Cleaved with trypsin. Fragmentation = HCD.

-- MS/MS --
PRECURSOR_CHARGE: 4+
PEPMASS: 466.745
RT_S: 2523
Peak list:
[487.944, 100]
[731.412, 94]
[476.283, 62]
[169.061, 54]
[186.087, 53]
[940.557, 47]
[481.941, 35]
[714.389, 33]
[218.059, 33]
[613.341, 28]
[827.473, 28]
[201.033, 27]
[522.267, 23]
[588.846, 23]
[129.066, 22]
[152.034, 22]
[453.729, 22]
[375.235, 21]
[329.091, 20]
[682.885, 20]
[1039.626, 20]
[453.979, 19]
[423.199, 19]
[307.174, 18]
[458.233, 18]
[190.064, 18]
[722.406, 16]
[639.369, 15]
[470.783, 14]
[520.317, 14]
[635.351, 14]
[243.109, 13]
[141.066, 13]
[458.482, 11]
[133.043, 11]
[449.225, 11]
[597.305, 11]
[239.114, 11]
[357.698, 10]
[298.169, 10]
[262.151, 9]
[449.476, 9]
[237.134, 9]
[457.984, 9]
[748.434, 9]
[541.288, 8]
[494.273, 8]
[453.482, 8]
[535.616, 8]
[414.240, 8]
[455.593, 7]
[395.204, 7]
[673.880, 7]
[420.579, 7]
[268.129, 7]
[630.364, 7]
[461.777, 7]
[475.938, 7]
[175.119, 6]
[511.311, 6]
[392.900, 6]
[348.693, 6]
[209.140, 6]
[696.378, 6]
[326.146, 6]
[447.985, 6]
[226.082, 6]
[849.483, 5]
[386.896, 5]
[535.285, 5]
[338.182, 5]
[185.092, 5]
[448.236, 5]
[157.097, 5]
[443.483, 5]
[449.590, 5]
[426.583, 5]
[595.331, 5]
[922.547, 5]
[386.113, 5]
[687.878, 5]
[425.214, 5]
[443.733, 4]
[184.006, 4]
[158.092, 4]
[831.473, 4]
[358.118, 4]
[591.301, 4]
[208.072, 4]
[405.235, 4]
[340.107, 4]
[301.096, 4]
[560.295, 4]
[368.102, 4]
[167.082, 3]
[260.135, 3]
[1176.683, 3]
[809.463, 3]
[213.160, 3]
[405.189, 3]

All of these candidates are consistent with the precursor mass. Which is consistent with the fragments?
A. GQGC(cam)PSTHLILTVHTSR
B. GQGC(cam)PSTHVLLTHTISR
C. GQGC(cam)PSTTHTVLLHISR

Selected: B, GQGC(cam)PSTHVLLTHTISR.

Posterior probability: 99%
Explained peaks:
mz,ion
133.043,imm C(cam)
157.097,PS-CO internal
158.092,a2
167.082,PS-H2O internal
169.061,b2-NH3
175.119,y1
185.092,PS internal
186.087,b2
190.064,GC(cam)-CO internal
209.140,HV-CO internal
213.160,VL internal
218.059,GC(cam) internal
226.082,b3-NH3
237.134,HV internal
239.114,TH internal
243.109,b3
262.151,y2
298.169,y5-H2O++
307.174,y5++
326.146,STH internal
338.182,THV internal
348.693,y6-H2O++
357.698,y6++
375.235,y3
386.113,b4-NH3
392.900,y10+++
405.235,y7-H2O++
414.240,y7++
423.199,PSTH internal
425.214,STHV internal
426.583,y11+++
455.593,y12+++
461.777,y8-H2O++
470.783,y8++
476.283,y4
487.944,y13+++
511.311,y9-H2O++
520.317,y9++
522.267,PSTHV internal
541.288,y14+++
560.295,y15+++
588.846,y10++
595.331,y5-H2O
613.341,y5
630.364,y11-H2O++
635.351,PSTHVL internal
639.369,y11++
673.880,y12-H2O++
682.885,y12++
696.378,y6-H2O
714.389,y6
722.406,y13-H2O++
731.412,y13++
809.463,y7-H2O
827.473,y7
922.547,y8-H2O
940.557,y8
1039.626,y9
1176.683,y10